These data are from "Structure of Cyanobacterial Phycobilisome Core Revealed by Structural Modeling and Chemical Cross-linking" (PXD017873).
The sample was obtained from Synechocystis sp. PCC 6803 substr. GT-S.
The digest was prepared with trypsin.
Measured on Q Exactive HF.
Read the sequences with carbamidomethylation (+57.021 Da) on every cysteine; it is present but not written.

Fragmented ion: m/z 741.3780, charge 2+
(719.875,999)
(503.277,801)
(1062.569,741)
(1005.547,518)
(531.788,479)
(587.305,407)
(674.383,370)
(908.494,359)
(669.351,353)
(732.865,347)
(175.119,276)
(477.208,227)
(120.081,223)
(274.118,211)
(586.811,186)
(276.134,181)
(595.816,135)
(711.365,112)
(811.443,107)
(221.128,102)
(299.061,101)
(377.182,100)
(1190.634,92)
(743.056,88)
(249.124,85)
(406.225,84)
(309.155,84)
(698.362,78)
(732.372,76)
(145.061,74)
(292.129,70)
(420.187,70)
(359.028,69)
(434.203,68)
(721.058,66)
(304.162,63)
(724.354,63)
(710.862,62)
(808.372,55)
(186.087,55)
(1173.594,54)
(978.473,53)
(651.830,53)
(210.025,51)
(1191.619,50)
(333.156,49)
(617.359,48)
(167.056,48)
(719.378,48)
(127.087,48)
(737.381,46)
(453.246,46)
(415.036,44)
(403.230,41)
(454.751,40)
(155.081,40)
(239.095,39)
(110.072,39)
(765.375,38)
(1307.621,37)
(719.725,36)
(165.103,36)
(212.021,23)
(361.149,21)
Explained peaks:
  175.119 y1
  304.162 y2
  403.230 y3
  617.359 y5
  674.383 y6
  811.443 y7
  406.225 y7++
  908.494 y8
  454.751 y8++
  1005.547 y9
  503.277 y9++
  1062.569 y10
  531.788 y10++
  1190.634 y11
  595.816 y11++
  669.351 y12++
  145.061 b1
  292.129 b2
  420.187 b3
  477.208 b4
  808.372 b7
  978.473 b9
  1173.594 y11-NH3
  586.811 y11-H2O++
  587.305 y11-NH3++
  274.118 b2-H2O
  732.372 p-H2O++
  732.865 p-NH3++
  127.087 int(GP-CO)
  155.081 int(GP)
  186.087 int(QG)
  276.134 int(FQ)
  333.156 int(FQG)
  110.072 H immonium
  120.081 F immonium
Peptide call: (+43.01)-TFQGPPHGITVER
Conf.: 90%
Calculated mass: 1480.7423 Da
Mass error: -0.6 ppm
Intensity explained: 72%
Protein: Ribulose bisphosphate carboxylase large chain (cbbL, P54205)
Position in protein: 142-154
Taxon: Synechocystis sp.
Neutral mass: 1480.741 Da